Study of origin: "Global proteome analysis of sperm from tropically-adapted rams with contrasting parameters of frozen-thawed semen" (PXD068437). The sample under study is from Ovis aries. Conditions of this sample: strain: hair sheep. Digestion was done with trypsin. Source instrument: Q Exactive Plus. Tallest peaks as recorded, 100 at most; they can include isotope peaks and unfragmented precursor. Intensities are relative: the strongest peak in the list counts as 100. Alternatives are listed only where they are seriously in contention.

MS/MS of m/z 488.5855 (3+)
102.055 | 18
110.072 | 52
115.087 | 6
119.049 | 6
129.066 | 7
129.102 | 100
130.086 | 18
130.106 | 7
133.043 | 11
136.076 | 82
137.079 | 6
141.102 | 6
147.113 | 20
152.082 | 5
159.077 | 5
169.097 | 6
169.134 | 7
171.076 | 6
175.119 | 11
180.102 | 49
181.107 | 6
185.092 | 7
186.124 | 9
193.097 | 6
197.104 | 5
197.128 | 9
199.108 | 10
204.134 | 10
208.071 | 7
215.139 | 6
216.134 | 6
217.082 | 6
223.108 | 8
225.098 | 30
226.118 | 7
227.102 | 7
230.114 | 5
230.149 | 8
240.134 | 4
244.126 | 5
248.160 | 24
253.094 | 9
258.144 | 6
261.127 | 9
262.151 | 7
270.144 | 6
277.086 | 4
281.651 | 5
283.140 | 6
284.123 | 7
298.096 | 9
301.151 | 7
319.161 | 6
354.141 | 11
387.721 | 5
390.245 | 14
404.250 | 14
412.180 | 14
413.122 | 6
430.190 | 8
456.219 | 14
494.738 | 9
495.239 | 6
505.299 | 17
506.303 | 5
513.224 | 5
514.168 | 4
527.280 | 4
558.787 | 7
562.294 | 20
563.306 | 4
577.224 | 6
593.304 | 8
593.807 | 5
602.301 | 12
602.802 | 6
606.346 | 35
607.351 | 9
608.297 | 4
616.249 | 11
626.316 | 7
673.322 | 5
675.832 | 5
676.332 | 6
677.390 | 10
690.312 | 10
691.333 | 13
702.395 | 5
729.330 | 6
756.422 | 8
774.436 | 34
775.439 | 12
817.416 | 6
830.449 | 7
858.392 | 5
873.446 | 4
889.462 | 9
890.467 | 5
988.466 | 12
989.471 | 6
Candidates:
- LM(ox)EGKDPATTGVTK (secure, 99%)
Modifications: oxidation on M2; Molecular formula: C61H106N16O23S; Monoisotopic mass: 1462.7337 Da; Matched intensity: 40%; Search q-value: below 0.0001; Residues the ladder does not order: E3-K5, P7-A8, G11-V12
Marked peaks:
immonium E	102.055
y1-H2O	129.102
y1-NH3	130.086
y1-H2O 13C	130.106
y1	147.113
b2-CH4SO	197.128
y2-H2O	230.149
int TGV-H2O	240.134
y2	248.160
int TGV	258.144
b2	261.127
int PAT	270.144
int DPA	284.123
int GKD	301.151
y8²⁺	387.721
y4	404.250
int EGKD	430.190
y5	505.299
y5 13C	506.303
int PATTGV	527.280
y12-H2O²⁺	593.304
y12-H2O²⁺ 13C	593.807
y6	606.346
y6 13C	607.351
b6-CH4SO	626.316
y13²⁺	675.832
y13²⁺ 13C	676.332
b6	690.312
y8-H2O	756.422
y8	774.436
y8 13C	775.439
y9	889.462
y9 13C	890.467